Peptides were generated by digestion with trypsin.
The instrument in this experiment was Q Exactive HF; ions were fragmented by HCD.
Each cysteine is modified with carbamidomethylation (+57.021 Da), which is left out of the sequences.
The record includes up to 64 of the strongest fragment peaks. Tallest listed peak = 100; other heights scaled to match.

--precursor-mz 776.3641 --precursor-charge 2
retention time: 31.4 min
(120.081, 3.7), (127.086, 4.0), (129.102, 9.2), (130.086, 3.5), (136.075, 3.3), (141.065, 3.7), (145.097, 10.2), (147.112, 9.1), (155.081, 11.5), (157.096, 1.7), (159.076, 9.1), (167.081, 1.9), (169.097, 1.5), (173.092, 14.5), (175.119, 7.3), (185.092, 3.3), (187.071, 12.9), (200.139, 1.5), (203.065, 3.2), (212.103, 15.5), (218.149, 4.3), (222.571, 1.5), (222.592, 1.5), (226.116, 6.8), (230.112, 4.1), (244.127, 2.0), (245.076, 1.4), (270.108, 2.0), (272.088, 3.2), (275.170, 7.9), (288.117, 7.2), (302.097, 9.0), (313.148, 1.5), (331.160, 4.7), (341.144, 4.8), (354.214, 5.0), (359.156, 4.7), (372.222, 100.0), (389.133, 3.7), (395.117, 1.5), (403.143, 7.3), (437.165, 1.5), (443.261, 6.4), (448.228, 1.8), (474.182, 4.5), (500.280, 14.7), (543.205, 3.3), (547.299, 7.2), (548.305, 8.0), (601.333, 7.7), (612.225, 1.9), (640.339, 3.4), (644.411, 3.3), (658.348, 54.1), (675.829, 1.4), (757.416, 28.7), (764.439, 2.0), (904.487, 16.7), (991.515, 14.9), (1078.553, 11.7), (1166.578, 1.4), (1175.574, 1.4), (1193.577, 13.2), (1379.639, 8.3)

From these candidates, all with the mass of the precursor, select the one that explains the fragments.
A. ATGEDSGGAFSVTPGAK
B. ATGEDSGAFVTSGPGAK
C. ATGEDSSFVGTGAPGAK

C.

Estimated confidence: almost certain, 99%
Explained peaks:
imm(F)	120.081
y1-H2O	129.102
y1-NH3	130.086
int. TG-H2O	141.065
a2	145.097
y1	147.112
b2-H2O	155.081
int. VG	157.096
int. TG	159.076
int. AP	169.097
b2	173.092
int. GE	187.071
y2-H2O	200.139
int. DS	203.065
b3-H2O	212.103
y2	218.149
int. GAP	226.116
b3	230.112
int. ED	245.076
int. TGE-H2O	270.108
y3	275.170
int. TGE	288.117
int. GED	302.097
a4	331.160
b4-H2O	341.144
y4-H2O	354.214
b4	359.156
y4	372.222
int. TGED	403.143
int. DSSF	437.165
y5	443.261
b5	474.182
y6	500.280
b6-H2O	543.205
y7	601.333
y8-H2O	640.339
y8	658.348
y9	757.416
y10	904.487
y11	991.515
y12	1078.553
y13-H2O	1175.574
y13	1193.577
y15	1379.639